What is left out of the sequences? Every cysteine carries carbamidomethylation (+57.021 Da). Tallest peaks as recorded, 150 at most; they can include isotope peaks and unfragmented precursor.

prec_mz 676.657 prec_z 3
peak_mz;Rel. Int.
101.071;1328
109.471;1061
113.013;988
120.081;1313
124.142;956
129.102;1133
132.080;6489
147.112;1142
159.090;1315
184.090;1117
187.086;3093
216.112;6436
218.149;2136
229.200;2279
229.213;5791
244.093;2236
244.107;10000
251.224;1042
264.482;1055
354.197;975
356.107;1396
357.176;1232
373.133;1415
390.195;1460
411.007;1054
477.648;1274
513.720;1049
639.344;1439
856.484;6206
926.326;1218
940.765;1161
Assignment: GWLDQEDQEAPLQKGDAK
Confidence in the match: high
Modified residues: none
Elemental formula: C87H134N24O32
Calculated mass: 2026.9596 Da
Explained intensity: 57%
Backbone bonds with an ion: 5 of 17
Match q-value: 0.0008
Protein match: MAP7 domain-containing protein 3 (MAP7D3, Q8IWC1)
Protein positions: 666-683
Matched peaks: y1 147.112, y2 218.149, y4 390.195, y8 856.484, b2 244.107, y1-H2O 129.102, y4-NH3^2 187.086, a2 216.112, internal-DQ 244.093, internal-LDQ 357.176, internal-DQE 373.133, internal-PLQKGD 639.344, imm(Q) 101.071, imm(W) 159.090

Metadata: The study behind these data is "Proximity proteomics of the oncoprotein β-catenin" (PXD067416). Sample origin: Homo sapiens. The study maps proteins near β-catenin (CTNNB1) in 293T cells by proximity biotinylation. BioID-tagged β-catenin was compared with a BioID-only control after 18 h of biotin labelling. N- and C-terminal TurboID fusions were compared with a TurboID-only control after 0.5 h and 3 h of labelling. The sample: strain: HEK293T; material: cells, streptavidin pull-down of biotinylated proteins; treatment: biotin; dose: 500 µM biotin; time: 0.5 h biotin labelling; medium: DMEM with 10% fetal bovine serum. The proteins had been digested by trypsin. MS instrument: LTQ Orbitrap Velos | fragmentation: HCD.